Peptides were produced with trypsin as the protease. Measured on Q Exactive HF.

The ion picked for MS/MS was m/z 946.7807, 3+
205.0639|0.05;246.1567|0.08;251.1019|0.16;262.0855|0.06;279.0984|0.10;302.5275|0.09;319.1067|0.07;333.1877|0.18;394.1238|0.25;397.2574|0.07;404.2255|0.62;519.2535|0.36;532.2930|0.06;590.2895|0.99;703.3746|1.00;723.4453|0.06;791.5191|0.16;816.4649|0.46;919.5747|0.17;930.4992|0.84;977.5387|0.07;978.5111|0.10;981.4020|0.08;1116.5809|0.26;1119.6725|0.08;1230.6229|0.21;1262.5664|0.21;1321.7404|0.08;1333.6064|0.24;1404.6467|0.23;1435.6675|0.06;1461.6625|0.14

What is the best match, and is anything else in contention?
1. YDDYNGPRPALAAGM(+15.99)NWNLLADASAR, 0.99

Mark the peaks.
205.0639  int(GM(+15.99))
246.1567  y2
251.1019  a2
262.0855  int(M(+15.99)N)
279.0984  b2
319.1067  int(GM(+15.99)N)
333.1877  y3
394.1238  b3
404.2255  y4
519.2535  y5
590.2895  y6
703.3746  y7
816.4649  y8
930.4992  y9
981.4020  b8
1116.5809  y10
1230.6229  y11
1262.5664  b11
1333.6064  b12
1404.6467  b13
1461.6625  b14

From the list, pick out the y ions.
y2, y3, y4, y5, y6, y7, y8, y9, y10 and y11.

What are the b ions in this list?
b2, b3, b8, b11, b12, b13 and b14.

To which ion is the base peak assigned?
The peak at m/z 703.3746 is assigned to y7, which represents the last 7 residues (LADASAR), charge 1+.

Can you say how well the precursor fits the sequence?
Using the theoretical m/z of 946.7803, one obtains an error of +0.4 ppm.